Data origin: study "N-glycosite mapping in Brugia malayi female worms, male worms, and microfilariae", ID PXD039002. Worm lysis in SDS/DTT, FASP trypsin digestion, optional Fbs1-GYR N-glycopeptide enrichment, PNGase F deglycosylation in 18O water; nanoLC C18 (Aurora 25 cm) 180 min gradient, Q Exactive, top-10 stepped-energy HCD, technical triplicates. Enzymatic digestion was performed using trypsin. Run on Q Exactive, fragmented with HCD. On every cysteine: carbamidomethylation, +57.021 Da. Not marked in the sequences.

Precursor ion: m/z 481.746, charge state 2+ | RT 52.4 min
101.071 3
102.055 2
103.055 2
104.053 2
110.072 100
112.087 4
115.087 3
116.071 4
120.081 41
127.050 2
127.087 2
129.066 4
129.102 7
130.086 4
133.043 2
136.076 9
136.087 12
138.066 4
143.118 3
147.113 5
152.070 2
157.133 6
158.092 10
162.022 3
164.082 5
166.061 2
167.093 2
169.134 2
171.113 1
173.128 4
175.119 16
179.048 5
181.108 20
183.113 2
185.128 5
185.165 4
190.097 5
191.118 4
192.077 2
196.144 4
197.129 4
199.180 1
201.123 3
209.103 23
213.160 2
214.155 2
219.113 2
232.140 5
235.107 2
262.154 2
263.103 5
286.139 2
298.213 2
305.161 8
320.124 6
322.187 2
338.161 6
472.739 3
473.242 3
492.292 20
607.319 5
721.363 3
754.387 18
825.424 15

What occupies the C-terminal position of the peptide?
R, that is, arginine.

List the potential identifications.
HAFDGLFR (high)

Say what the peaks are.
175.12,y1 +R
322.19,y2 +F
492.29,y4 +GL
607.32,y5 +D
754.39,y6 +F
825.42,y7 +A
209.10,b2 +HA
158.09,y1-NH3
305.16,y2-NH3
338.16,b3-H2O
181.11,a2
472.74,precursor-H2O^2
143.12,int GL-CO
171.11,int GL
191.12,int AF-CO
219.11,int AF
235.11,int FD-CO
263.10,int FD
286.14,int DGL
320.12,int FDG
110.07,H immonium
112.09,R-NH3 immonium
120.08,F immonium
473.24,precursor-H2O^2+i

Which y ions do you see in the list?
y1, y2, y4, y5, y6 and y7.